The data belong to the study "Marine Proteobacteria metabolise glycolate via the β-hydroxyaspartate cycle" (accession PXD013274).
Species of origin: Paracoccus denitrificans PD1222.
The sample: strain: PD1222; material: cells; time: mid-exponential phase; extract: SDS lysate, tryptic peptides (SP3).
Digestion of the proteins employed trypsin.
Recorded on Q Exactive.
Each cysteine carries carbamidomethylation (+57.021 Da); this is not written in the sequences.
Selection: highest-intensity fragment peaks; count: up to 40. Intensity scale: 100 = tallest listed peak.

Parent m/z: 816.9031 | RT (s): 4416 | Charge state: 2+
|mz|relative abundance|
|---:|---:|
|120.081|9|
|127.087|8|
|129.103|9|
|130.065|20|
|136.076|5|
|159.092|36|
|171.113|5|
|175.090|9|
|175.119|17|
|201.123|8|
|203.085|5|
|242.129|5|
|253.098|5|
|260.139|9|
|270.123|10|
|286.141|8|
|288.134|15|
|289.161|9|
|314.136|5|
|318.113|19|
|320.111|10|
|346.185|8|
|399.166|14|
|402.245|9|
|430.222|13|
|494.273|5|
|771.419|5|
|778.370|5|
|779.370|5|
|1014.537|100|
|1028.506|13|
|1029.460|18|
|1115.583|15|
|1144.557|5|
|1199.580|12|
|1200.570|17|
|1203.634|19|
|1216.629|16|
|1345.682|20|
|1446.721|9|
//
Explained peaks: 159.092 (immonium W), 175.119 (y1), 260.139 (a2), 270.123 (b2-18), 288.134 (b2), 289.161 (y2), 399.166 (b3-18), 402.245 (y3), 1014.537 (y8), 1115.583 (y9), 1216.629 (y10), 1345.682 (y11), 1446.721 (y12)
Top hit: WTETTPTWEVINR (near certain, 99%)
Mods: none; Formula: C74H109N19O23; Monoisotopic mass: 1631.7944 Da; Intensity explained: 52%; Taxon: Paracoccus denitrificans; Residues whose order the peaks leave open: P6-V10